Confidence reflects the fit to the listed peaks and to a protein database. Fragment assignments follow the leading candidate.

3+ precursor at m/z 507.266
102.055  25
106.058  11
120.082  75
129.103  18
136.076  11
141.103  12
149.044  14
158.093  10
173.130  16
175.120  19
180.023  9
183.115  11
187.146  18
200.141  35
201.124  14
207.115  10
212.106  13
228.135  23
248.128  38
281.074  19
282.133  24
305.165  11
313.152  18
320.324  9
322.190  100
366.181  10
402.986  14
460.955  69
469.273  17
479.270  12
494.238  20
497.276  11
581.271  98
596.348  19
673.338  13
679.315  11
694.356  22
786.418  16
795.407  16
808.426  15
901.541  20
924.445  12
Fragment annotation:
102.055	imm. E
120.082	imm. F
141.103	a2
158.093	y1-NH3
173.130	internal LS-CO
175.120	y1
183.115	internal LS-H2O
201.124	internal LS
212.106	internal PN
282.133	y5-H2O²⁺
305.165	y2-NH3
313.152	internal PNT
322.190	y2
366.181	b4-H2O
494.238	y4
497.276	b5
581.271	y5
596.348	b6
694.356	y6
795.407	y7
808.426	b8-H2O
924.445	y8
Candidates, best first:
1. APNTLVETLSGDFR	0.99
Formula: C66H106N18O23
Matched intensity: 60%
Bond coverage: 8 of 13
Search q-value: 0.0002
Source protein: Lipoyl synthase, mitochondrial (LIP5, P32875)
Protein positions: 248-261

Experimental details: The sample was sourced from Saccharomyces cerevisiae. Sample details: material: mitochondria; genotype: fmp40 deletion; method: Orbitrap Exploris 480, DDA positive mode. The digestion used trypsin. The spectra were recorded with HCD fragmentation.